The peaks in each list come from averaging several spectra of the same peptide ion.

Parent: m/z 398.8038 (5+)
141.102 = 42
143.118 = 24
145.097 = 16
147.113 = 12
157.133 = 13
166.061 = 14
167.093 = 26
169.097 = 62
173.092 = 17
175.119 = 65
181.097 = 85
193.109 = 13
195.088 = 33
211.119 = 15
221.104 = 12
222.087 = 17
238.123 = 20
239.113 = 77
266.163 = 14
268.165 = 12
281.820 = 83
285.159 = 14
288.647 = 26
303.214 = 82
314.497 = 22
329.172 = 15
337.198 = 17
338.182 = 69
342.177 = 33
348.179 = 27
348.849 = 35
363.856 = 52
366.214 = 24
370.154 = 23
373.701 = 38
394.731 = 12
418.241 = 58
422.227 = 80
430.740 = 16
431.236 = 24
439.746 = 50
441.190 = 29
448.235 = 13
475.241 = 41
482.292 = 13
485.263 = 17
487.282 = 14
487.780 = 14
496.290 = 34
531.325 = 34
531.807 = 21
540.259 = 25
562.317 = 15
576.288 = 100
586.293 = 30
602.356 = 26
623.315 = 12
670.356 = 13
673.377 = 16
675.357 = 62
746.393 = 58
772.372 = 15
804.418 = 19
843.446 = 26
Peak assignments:
141.102 → internal PA-CO
169.097 → internal PA
175.119 → y1
211.119 → a2
238.123 → y3 2+
239.113 → b2
268.165 → internal PAV
281.820 → y7 3+
288.647 → y4 2+
338.182 → y2
370.154 → b3
373.701 → y6 2+
422.227 → y7 2+
441.190 → b4
475.241 → y3
540.259 → b5
576.288 → y4
675.357 → y5
746.393 → y6
843.446 → y7
Proposed sequence: THMAVHPM[Carbamidomethyl]GKPAVTHYR, 0.50 / THMAVH[Carbamidomethyl]PMGKPAVTHYR, 0.35 / THMAVHPMGK[Carbamidomethyl]PAVTHYR, 0.15
From protein: Ribosomal large subunit pseudouridine synthase D (rluD, P33643)
Position in protein: 197-213

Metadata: The material is from Escherichia coli. The fragments were produced by HCD.